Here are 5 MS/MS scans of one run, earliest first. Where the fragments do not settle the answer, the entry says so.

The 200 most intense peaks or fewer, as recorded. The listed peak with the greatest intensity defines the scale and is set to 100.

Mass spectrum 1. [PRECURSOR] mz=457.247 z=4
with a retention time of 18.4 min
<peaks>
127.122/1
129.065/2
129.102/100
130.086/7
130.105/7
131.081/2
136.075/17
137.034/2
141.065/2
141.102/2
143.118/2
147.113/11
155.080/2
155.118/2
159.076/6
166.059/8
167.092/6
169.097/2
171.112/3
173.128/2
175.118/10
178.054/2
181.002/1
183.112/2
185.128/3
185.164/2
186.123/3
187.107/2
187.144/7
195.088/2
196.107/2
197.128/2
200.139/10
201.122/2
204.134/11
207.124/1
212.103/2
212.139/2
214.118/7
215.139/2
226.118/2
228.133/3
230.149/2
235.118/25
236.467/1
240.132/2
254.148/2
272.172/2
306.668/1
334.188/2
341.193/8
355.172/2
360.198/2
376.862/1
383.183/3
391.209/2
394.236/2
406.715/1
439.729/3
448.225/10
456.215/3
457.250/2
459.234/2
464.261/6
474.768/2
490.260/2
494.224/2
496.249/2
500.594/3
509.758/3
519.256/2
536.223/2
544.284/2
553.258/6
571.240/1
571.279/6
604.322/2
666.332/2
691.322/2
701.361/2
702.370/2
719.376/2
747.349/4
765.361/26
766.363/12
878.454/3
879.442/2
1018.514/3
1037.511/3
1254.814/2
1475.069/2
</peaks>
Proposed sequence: TKPHVNIGTIGH[Oxidation]VDHGK
Conf.: 30%
Also possible: TKPHVNIGTIGHVDH[Oxidation]GK (15%)
Localization is not certain.
Neutral mass: 1824.959 Da
Peak annotations for the first candidate:
y1-H2O: 129.102
y1-NH3: 130.086
y1-H2O 13C: 130.105
y1: 147.113
y2-H2O: 186.123
y2-NH3: 187.107
y2: 204.134
b2-H2O: 212.139
b2: 230.149
int. PHV: 334.188
y3: 341.193
y7²⁺: 383.183
y8²⁺: 439.729
b4: 464.261
b9²⁺: 474.768
y14³⁺: 500.594
y10-H2O²⁺: 509.758
y6-NH3: 691.322
y7-H2O: 747.349
y7: 765.361
y7 13C: 766.363
y8: 878.454
y10-H2O: 1018.514

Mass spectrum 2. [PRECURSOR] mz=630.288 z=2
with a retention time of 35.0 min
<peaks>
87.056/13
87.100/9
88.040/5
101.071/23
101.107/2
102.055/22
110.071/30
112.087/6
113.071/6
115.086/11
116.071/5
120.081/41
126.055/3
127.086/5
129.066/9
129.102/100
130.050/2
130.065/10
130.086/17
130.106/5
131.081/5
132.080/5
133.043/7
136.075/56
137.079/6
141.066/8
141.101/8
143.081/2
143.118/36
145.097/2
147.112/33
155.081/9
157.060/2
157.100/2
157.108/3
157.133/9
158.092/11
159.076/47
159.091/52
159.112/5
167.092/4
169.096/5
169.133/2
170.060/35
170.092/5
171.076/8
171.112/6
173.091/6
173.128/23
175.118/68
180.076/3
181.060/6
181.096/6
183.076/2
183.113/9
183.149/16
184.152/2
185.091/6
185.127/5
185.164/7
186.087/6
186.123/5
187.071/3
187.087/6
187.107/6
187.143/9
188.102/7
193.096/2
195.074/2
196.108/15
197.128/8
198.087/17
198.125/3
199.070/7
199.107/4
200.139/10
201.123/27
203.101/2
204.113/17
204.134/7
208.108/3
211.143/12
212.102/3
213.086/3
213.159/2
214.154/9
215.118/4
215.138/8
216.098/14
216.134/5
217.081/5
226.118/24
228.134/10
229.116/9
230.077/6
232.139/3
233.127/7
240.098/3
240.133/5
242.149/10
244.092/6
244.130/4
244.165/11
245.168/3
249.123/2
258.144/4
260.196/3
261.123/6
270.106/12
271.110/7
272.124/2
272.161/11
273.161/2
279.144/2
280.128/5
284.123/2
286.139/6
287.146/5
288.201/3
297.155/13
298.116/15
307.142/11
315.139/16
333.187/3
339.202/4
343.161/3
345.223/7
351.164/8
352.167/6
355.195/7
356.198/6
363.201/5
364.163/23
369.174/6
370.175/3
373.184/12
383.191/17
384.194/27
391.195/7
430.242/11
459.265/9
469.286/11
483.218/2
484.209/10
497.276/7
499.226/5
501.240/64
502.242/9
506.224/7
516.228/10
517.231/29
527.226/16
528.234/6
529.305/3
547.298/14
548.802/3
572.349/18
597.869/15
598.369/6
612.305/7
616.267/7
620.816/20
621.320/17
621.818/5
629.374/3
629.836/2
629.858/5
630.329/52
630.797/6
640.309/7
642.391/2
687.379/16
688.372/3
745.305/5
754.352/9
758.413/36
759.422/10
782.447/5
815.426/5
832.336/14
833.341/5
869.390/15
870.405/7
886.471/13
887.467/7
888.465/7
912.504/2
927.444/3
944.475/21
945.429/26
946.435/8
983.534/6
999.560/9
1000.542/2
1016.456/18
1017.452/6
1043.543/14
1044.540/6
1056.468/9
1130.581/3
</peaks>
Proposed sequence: [Formyl]-SKFDNLYGC[Carbamidomethyl]K
Conf.: 70%
Also possible: none
Neutral mass: 1258.561 Da
Peak annotations:
immonium N: 87.056
a1: 88.040
immonium K: 101.107
immonium F: 120.081
y1-H2O: 129.102
y1-NH3: 130.086
immonium C(cam): 133.043
immonium Y: 136.075
immonium Y 13C: 137.079
y1: 147.112
a2: 216.134
b2-H2O: 226.118
b2: 244.130
y2: 307.142
a3: 363.201
y3: 364.163
b3-H2O: 373.184
b3: 391.195
b4: 506.224
y4: 527.226
y4 13C: 528.234
y5: 640.309
y6: 754.352

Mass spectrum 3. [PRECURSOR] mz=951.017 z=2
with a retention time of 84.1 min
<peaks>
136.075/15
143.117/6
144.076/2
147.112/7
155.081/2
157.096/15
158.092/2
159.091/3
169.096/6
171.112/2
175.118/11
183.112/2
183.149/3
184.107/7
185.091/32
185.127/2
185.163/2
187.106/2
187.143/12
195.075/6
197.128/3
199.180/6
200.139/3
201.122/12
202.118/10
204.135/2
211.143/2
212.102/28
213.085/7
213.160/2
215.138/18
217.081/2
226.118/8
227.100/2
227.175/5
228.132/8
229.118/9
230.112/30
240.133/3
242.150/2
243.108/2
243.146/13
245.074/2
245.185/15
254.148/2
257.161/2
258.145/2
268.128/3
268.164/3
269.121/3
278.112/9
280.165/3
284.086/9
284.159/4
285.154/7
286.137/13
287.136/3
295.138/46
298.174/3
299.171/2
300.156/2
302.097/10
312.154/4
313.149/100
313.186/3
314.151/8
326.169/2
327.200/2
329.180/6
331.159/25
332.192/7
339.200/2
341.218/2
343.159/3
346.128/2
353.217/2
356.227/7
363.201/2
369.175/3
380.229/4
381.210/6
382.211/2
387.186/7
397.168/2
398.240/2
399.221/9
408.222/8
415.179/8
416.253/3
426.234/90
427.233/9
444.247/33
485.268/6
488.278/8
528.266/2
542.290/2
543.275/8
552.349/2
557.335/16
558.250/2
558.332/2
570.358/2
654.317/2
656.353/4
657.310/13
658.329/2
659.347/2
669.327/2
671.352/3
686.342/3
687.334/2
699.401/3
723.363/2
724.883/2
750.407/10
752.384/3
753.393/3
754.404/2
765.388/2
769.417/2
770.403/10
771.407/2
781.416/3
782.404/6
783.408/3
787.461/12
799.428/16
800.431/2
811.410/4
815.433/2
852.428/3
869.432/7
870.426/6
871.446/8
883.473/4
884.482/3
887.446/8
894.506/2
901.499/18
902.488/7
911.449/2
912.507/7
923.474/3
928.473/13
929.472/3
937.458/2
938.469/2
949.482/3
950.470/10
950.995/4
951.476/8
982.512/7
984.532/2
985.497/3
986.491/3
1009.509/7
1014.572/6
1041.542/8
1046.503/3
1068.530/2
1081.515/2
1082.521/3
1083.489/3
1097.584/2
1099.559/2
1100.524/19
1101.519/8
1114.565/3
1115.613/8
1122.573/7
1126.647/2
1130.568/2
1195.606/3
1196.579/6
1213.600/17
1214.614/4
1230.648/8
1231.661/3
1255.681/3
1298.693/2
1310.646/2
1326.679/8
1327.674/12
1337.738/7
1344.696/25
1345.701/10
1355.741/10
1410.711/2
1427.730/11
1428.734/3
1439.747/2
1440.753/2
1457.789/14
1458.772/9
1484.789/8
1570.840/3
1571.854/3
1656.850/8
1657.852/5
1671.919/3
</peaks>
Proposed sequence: [Carbamidomethyl]-ATTLINDTINKLEGDLL
Conf.: 75%
Also possible: none
Neutral mass: 1900.019 Da
Peak annotations:
int. TL-CO: 187.143
int. TL-H2O: 197.128
int. IN-CO: 200.139
int. DL-CO: 201.122
a2: 202.118
b2-H2O: 212.102
int. TL: 215.138
int. DT: 217.081
y2-H2O: 227.175
int. IN: 228.132
int. DL: 229.118
b2: 230.112
int. NK: 243.146
y2: 245.185
int. EGD-H2O: 284.086
int. GDL: 286.137
int. LEG: 300.156
int. EGD: 302.097
b3-H2O: 313.149
b3-H2O 13C: 314.151
int. TIN: 329.180
b3: 331.159
int. LIN: 341.218
int. IND: 343.159
int. INK: 356.227
y4-H2O: 399.221
int. LEGD: 415.179
b4-H2O: 426.234
b4-H2O 13C: 427.233
b4: 444.247
int. NKLE: 485.268
y5-H2O: 528.266
b5: 557.335
y6: 659.347
y7: 787.461
b8-H2O: 869.432
y8-H2O: 883.473
y8-H2O 13C: 884.482
b8: 887.446
y8: 901.499
b9-H2O: 982.512
y9: 1014.572
b10: 1114.565
y10: 1115.613
y11: 1230.648
y11 13C: 1231.661
y12-H2O: 1326.679
y12-NH3: 1327.674
b12-H2O: 1337.738
y12: 1344.696
y12 13C: 1345.701
b12: 1355.741
y13-H2O: 1439.747
y13-NH3: 1440.753
y13: 1457.789
b13: 1484.789
y14: 1570.840
y14 13C: 1571.854
b15: 1656.850
b15 13C: 1657.852
y15: 1671.919

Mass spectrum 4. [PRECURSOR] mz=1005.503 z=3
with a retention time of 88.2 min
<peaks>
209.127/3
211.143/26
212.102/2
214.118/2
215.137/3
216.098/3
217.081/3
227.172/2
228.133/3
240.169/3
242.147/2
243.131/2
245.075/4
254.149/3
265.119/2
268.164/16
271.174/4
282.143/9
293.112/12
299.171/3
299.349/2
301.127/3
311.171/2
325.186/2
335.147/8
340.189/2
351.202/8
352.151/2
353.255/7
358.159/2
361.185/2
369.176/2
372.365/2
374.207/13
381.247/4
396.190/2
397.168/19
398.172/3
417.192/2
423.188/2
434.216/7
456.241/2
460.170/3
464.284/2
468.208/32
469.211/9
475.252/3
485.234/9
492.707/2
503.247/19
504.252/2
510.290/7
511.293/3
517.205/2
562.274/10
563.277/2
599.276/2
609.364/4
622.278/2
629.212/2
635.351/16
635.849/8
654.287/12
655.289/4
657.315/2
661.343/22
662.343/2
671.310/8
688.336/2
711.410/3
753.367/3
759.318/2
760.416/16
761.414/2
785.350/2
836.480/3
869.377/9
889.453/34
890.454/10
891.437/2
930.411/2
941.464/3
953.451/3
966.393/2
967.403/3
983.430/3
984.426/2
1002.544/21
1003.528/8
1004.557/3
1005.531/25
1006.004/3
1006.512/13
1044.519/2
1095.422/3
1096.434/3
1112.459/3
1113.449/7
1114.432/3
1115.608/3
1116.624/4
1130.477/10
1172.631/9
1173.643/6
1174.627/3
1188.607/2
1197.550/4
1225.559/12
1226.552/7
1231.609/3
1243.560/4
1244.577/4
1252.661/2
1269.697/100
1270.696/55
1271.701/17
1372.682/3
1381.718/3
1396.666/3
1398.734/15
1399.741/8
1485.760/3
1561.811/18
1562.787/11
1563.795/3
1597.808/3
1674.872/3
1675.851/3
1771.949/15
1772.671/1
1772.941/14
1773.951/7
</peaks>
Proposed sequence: [Carbamidomethyl]-QIDAWNTDELPIYEPGLLEVVQVC[Carbamidomethyl]R
Conf.: 35%
Also possible: QID[Carbamidomethyl]AWNTDELPIYEPGLLEVVQVC[Carbamidomethyl]R (10%)
Localization is not certain.
Neutral mass: 3013.487 Da
Peak annotations for the first candidate:
int. LP: 211.143
int. EL-CO: 215.137
int. NT: 216.098
int. TD: 217.081
int. VQ: 228.133
int. EL: 243.131
int. DE: 245.075
int. YE-CO: 265.119
int. PGL: 268.164
a2: 271.174
b2-NH3: 282.143
int. YE: 293.112
b2: 299.171
int. WN: 301.127
y2: 335.147
int. DEL: 358.159
int. PIY: 374.207
int. PGLL: 381.247
b3-H2O: 396.190
b3-NH3: 397.168
b3-NH3 13C: 398.172
y3-NH3: 417.192
y3: 434.216
int. EVVQ: 456.241
b4-NH3: 468.208
b4-NH3 13C: 469.211
b4: 485.234
int. PIYE: 503.247
int. PIYE 13C: 504.252
int. PGLLE: 510.290
int. PGLLE 13C: 511.293
int. WNTD: 517.205
y4: 562.274
y4 13C: 563.277
y11²⁺: 635.351
y11²⁺ 13C: 635.849
b5-NH3: 654.287
b5-NH3 13C: 655.289
y5: 661.343
y5 13C: 662.343
b5: 671.310
y6: 760.416
y6 13C: 761.414
b6: 785.350
b7-NH3: 869.377
y7: 889.453
y7 13C: 890.454
b8-H2O: 983.430
b8-H2O 13C: 984.426
y8: 1002.544
b9-H2O: 1112.459
b9-NH3: 1113.449
y9: 1115.608
b9: 1130.477
y10: 1172.631
y10 13C: 1173.643
b10-H2O: 1225.559
b10-H2O 13C: 1226.552
b10: 1243.560
y11-NH3: 1252.661
y11: 1269.697
y11 13C: 1270.696
y11 13C2: 1271.701
y12-NH3: 1381.718
y12: 1398.734
y12 13C: 1399.741
y13: 1561.811
y14: 1674.872
y15: 1771.949
y15 13C: 1772.941
y15 13C2: 1773.951

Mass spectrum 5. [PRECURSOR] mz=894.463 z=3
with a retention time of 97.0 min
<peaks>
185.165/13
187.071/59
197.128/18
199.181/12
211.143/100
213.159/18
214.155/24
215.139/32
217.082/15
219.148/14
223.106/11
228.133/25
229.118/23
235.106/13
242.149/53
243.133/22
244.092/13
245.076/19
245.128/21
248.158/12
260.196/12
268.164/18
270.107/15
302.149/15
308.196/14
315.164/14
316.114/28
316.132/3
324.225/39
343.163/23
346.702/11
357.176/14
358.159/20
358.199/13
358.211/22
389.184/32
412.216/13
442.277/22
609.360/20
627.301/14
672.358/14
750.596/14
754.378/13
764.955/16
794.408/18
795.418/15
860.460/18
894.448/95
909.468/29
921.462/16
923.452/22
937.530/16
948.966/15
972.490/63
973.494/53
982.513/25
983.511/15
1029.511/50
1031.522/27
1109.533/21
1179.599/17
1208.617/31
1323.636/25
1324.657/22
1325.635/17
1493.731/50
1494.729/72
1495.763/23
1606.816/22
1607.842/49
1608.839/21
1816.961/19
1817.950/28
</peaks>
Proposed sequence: GVADEIMFPILGLDVWEHAYYLK selected as M+2
Conf.: 99%
Also possible: none
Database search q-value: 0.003 | Neutral mass: 2680.367 Da (M+2 peak) | Order taken from the database: G1-A3, E5-M7, G12-L13, H18-Y21, L22-K23
Peak annotations:
b3: 228.133
y2: 260.196
a4: 315.164
b4: 343.163
y6: 794.408
y6 13C: 795.418
y14²⁺: 860.460
y7: 923.452
y16²⁺: 982.513
y8: 1109.533
y9: 1208.617
y10: 1323.636
y12: 1493.731
y12 13C: 1494.729
y13: 1606.816
y15: 1816.961
y15 13C: 1817.950

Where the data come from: Sampled organism(s): Phaeodactylum tricornutum. The protein sample was treated with trypsin for digestion. Spectra from Q Exactive Plus.